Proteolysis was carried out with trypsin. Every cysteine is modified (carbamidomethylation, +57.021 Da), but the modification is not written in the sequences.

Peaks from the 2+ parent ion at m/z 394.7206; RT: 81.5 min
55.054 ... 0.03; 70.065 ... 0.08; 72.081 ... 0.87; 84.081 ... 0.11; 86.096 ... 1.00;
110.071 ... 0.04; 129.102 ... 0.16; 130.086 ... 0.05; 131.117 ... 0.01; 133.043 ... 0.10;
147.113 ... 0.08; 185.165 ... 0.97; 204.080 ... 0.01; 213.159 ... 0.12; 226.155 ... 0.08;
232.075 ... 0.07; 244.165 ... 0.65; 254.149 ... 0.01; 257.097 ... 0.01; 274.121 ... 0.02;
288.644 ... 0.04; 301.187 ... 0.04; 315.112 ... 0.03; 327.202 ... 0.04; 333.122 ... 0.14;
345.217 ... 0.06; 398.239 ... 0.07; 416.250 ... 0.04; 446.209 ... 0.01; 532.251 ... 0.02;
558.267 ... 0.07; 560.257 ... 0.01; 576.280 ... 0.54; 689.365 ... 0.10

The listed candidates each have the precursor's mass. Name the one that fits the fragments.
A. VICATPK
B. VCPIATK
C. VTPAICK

VICATPK, choice A.

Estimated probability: 99%
What each peak is: 70.065 imm. P; 72.081 imm. V; 84.081 imm. K-NH3; 86.096 imm. L/I; 129.102 y1-H2O; 130.086 y1-NH3; 133.043 imm. C(cam); 147.113 y1; 185.165 a2; 204.080 int CA-CO; 213.159 b2; 226.155 y2-H2O; 232.075 int CA; 244.165 y2; 274.121 int IC; 288.644 y5^2+; 315.112 int CAT-H2O; 327.202 y3-H2O; 333.122 int CAT; 398.239 y4-H2O; 416.250 y4; 446.209 int ICAT; 558.267 y5-H2O; 576.280 y5; 689.365 y6